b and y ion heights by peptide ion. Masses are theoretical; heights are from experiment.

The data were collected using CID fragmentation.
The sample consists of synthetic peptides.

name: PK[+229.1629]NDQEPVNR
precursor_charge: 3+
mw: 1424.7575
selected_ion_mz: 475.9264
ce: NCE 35
mz: [175.119, 228.163, 243.145, 285.184, 289.162, 342.698, 371.696, 388.230, 406.727, 429.209, 455.318, 471.248, 485.283, 486.231, 519.775, 569.361, 614.326, 626.330, 664.860, 684.388, 742.384, 812.446, 857.411, 941.489]
RelativeIntensity: [5, 1, 14, 18, 6, 79, 4, 7, 24, 3, 40, 2, 100, 30, 3, 10, 36, 5, 10, 14, 28, 1, 4, 3]
annotation: ["y1", "b2(2+)", "y4(2+)", "b3(2+)", "y2", "b4(2+)", "y6(2+)", "y3", "b5(2+)", "y7(2+)", "b2", "b6(2+)", "y4", "y8(2+)", "b7(2+)", "b3", "y5", "b9(2+)", "y9(2+)", "b4", "y6", "b5", "y7", "b6"]

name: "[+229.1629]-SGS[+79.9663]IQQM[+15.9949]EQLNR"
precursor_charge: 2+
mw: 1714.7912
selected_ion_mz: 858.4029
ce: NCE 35
mz: [289.162, 317.202, 374.224, 402.246, 403.695, 530.305, 531.753, 541.222, 654.306, 659.347, 671.795, 782.365, 806.383, 910.423, 934.441, 1057.459, 1062.500, 1175.584, 1186.501, 1314.560, 1342.582, 1399.604, 1427.644, 1541.687]
RelativeIntensity: [16, 7, 20, 20, 1, 83, 31, 15, 3, 29, 10, 72, 48, 40, 36, 18, 47, 100, 37, 11, 7, 6, 15, 22]
annotation: ["y2", "b1", "b2", "y3", "y6(2+)", "y4", "y8(2+)", "b3", "b4", "y5", "y10(2+)", "b5", "y6", "b6", "y7", "b7", "y8", "y9", "b8", "b9", "y10", "y11", "b10", "b11"]

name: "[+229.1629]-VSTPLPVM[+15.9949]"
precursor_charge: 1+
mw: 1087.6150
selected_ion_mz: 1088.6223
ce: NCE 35
mz: [329.239, 362.174, 416.271, 517.318, 572.311, 673.359, 727.455, 760.391, 824.508, 923.576]
RelativeIntensity: [6, 18, 10, 53, 27, 4, 100, 6, 2, 24]
annotation: ["b1", "y3", "b2", "b3", "y5", "y6", "b5", "y7", "b6", "b7"]

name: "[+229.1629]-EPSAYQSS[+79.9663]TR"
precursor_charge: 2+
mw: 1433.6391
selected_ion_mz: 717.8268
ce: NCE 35
mz: [276.167, 359.213, 411.163, 443.165, 446.682, 456.266, 490.198, 530.197, 538.724, 543.298, 614.335, 658.256, 777.398, 821.319, 892.356, 905.457, 979.388, 992.489, 1076.441, 1159.487]
RelativeIntensity: [52, 100, 2, 7, 2, 9, 3, 12, 3, 13, 20, 6, 25, 7, 4, 40, 28, 10, 70, 1]
annotation: ["y2", "b1", "y6(2+)", "y3", "y7(2+)", "b2", "y8(2+)", "y4", "y9(2+)", "b3", "b4", "y5", "b5", "y6", "y7", "b6", "y8", "b7", "y9", "b8"]

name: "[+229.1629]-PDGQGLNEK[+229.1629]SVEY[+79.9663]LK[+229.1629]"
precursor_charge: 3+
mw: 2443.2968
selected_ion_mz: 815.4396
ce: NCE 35
mz: [376.276, 442.250, 489.360, 499.271, 524.270, 627.330, 684.351, 699.393, 702.899, 732.389, 742.909, 767.420, 792.443, 797.435, 824.442, 856.965, 861.432, 880.984, 909.494, 911.478, 960.500, 978.479, 1002.034, 1035.021, 1040.521, 1047.532, 1059.548, 1404.790]
RelativeIntensity: [20, 66, 6, 2, 1, 8, 7, 33, 33, 17, 28, 10, 40, 21, 3, 31, 6, 6, 18, 9, 13, 12, 100, 8, 20, 20, 19, 1]
annotation: ["y1", "b2", "y2", "b3", "y6(2+)", "b4", "b5", "b9(2+)", "y7(2+)", "y3", "b10(2+)", "y8(2+)", "b11(2+)", "b6", "y9(2+)", "b12(2+)", "y4", "y10(2+)", "y11(2+)", "b7", "y5", "b13(2+)", "y13(2+)", "b14(2+)", "b8", "y6", "y14(2+)", "y7"]

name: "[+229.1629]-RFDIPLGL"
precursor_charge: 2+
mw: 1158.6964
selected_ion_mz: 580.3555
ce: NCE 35
mz: [189.123, 302.207, 381.229, 386.271, 399.260, 429.755, 486.297, 512.344, 514.808, 533.340, 648.367, 761.451, 971.588, 1028.609]
RelativeIntensity: [2, 3, 22, 4, 39, 44, 50, 59, 57, 3, 100, 50, 10, 3]
annotation: ["y2", "y3", "b4(2+)", "b1", "y4", "b5(2+)", "b6(2+)", "y5", "b7(2+)", "b2", "b3", "b4", "b6", "b7"]

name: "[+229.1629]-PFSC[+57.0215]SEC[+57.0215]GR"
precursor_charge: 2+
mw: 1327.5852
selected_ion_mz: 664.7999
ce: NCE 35
mz: [232.140, 261.110, 304.626, 327.223, 384.642, 392.171, 428.158, 474.291, 501.692, 521.214, 561.323, 608.246, 721.354, 768.276, 808.386, 855.308, 937.429, 1002.377, 1097.459, 1154.481]
RelativeIntensity: [6, 2, 3, 2, 2, 71, 2, 28, 5, 9, 29, 29, 29, 24, 28, 40, 100, 18, 23, 35]
annotation: ["y2", "y4(2+)", "y5(2+)", "b1", "y6(2+)", "y3", "y7(2+)", "b2", "y8(2+)", "y4", "b3", "y5", "b4", "y6", "b5", "y7", "b6", "y8", "b7", "b8"]

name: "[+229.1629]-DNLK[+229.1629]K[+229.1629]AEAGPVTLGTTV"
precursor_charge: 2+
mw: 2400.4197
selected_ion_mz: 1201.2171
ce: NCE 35
mz: [345.197, 459.240, 490.287, 572.324, 591.335, 779.482, 787.456, 807.993, 844.477, 856.519, 906.053, 915.515, 929.582, 956.577, 972.101, 1013.119, 1029.122, 1041.630, 1044.557, 1092.154, 1115.594, 1142.678, 1286.840, 1357.877, 1472.852, 1486.920, 1557.957, 1614.978, 1811.099, 1830.110, 1912.147]
RelativeIntensity: [3, 3, 1, 4, 4, 24, 5, 50, 6, 21, 100, 7, 18, 82, 4, 64, 57, 47, 7, 48, 5, 37, 21, 20, 10, 43, 34, 22, 11, 3, 2]
annotation: ["b1", "b2", "y5", "b3", "y6", "b8(2+)", "y8", "b9(2+)", "y9", "b10(2+)", "b11(2+)", "y10", "b4", "b12(2+)", "y15(2+)", "b13(2+)", "y16(2+)", "b14(2+)", "y11", "b15(2+)", "y12", "b16(2+)", "b5", "b6", "y13", "b7", "b8", "b9", "b11", "y14", "b12"]

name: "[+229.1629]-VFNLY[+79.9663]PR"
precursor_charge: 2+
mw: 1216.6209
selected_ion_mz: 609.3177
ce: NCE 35
mz: [175.119, 272.172, 329.239, 445.202, 476.307, 515.201, 590.350, 628.285, 703.434, 742.328, 889.397, 946.464, 1043.516]
RelativeIntensity: [2, 19, 43, 1, 26, 14, 33, 21, 42, 36, 100, 83, 15]
annotation: ["y1", "y2", "b1", "y6(2+)", "b2", "y3", "b3", "y4", "b4", "y5", "y6", "b5", "b6"]

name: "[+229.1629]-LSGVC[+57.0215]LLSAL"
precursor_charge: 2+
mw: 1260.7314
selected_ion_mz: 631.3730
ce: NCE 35
mz: [290.171, 343.254, 403.255, 430.286, 487.308, 516.339, 586.376, 676.370, 746.407, 859.491, 972.575, 1059.607]
RelativeIntensity: [13, 7, 7, 17, 100, 3, 10, 10, 7, 17, 40, 10]
annotation: ["y3", "b1", "y4", "b2", "b3", "y5", "b4", "y6", "b5", "b6", "b7", "b8"]

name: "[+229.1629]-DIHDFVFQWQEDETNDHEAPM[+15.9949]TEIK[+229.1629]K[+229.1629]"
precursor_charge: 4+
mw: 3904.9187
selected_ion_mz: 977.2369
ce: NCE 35
mz: [345.197, 355.687, 376.276, 423.812, 429.221, 458.281, 464.616, 478.756, 488.334, 538.858, 552.290, 553.316, 595.340, 612.375, 616.319, 629.673, 660.902, 663.356, 696.420, 706.370, 709.359, 710.367, 733.534, 744.712, 760.942, 773.388, 787.726, 829.471, 830.413, 837.909, 839.038, 846.618, 857.435, 862.717, 886.984, 892.439, 895.423, 935.125, 944.006, 956.504, 959.944, 984.148, 994.530, 1010.468, 1017.171, 1059.051, 1066.194, 1067.489, 1076.708, 1103.572, 1104.536, 1116.565, 1125.003, 1150.222, 1177.557, 1181.086, 1187.917, 1193.532, 1223.743, 1231.631, 1245.115, 1258.054, 1293.572, 1320.796, 1338.155, 1342.099, 1391.833, 1417.710, 1475.718, 1530.661, 1545.769, 1674.811, 1789.838]
RelativeIntensity: [33, 33, 22, 17, 50, 22, 22, 33, 11, 17, 22, 22, 17, 6, 72, 50, 61, 22, 33, 44, 39, 100, 17, 17, 33, 33, 11, 89, 28, 33, 11, 22, 44, 11, 28, 44, 33, 22, 44, 94, 22, 11, 33, 11, 6, 22, 78, 17, 22, 44, 33, 61, 22, 33, 17, 33, 22, 28, 17, 50, 44, 33, 56, 22, 22, 6, 11, 17, 17, 6, 6, 6, 17]
annotation: ["b1", "b4(2+)", "y1", "y3(2+)", "b5(2+)", "b2", "y8(3+)", "b6(2+)", "y4(2+)", "y5(2+)", "b7(2+)", "y10(3+)", "b3", "y6(2+)", "b8(2+)", "y12(3+)", "y7(2+)", "y13(3+)", "y8(2+)", "y14(3+)", "b9(2+)", "b4", "y2", "y15(3+)", "y9(2+)", "b10(2+)", "y16(3+)", "y10(2+)", "y17(3+)", "b11(2+)", "b18(3+)", "y3", "b5", "b19(3+)", "y11(2+)", "y18(3+)", "b12(2+)", "y19(3+)", "y12(2+)", "b6", "b13(2+)", "y20(3+)", "y13(2+)", "b14(2+)", "y21(3+)", "y14(2+)", "y22(3+)", "b15(2+)", "y5", "b7", "y23(3+)", "y15(2+)", "b16(2+)", "y24(3+)", "b25(3+)", "y16(2+)", "y25(3+)", "b17(2+)", "y6", "b8", "y17(2+)", "b18(2+)", "b19(2+)", "y7", "y18(2+)", "b20(2+)", "y8", "b9", "y20(2+)", "b23(2+)", "b10", "b11", "b12"]